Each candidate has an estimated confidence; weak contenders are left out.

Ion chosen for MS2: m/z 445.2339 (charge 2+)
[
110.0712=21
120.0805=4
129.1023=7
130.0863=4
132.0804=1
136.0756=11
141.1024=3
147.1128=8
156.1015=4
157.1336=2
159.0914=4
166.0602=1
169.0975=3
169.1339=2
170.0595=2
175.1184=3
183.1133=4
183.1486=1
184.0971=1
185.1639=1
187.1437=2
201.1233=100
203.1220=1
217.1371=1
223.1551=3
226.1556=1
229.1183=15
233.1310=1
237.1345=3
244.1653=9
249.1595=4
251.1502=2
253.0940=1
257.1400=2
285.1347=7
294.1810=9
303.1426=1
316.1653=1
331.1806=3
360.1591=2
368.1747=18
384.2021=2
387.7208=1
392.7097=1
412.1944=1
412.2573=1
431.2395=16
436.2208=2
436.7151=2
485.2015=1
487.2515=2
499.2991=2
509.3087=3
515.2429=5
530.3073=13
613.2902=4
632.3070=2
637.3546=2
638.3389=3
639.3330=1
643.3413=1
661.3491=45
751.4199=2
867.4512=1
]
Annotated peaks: 201.1233 is a2 | 661.3491 is y5 | 110.0712 is immonium H | 368.1747 is internal MVH | 431.2395 is y3 | 229.1183 is b2 | 530.3073 is y4 | 294.1810 is y2 | 147.1128 is y1 | 129.1023 is y1-H2O | 285.1347 is internal HF | 515.2429 is internal MVHF | 120.0805 is immonium F | 130.0863 is y1-NH3 | 237.1345 is internal VH | 331.1806 is y5^2+ | 384.2021 is internal VHF | 360.1591 is b3 | 257.1400 is internal HF-CO | 387.7208 is y6^2+
Likeliest peptide: DIMVHFK (confident)
Calculated mass: 888.4528 Da
Explained intensity: 73%
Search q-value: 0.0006
Protein match: Cullin-4A (Cul4a, B2RYJ3)
Species: Rattus norvegicus
Residues the ladder does not order: none

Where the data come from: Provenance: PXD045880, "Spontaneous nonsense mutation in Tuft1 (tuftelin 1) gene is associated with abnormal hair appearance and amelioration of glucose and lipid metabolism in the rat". organism=Rattus norvegicus. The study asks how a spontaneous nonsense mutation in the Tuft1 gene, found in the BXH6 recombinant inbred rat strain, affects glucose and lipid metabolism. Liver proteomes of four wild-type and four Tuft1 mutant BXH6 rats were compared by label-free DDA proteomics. Recorded for this sample: strain: BXH6 recombinant inbred; material: liver; genotype: Tuft1 nonsense mutant. The protease used was trypsin. Data were collected with HCD fragmentation on Orbitrap Exploris 480.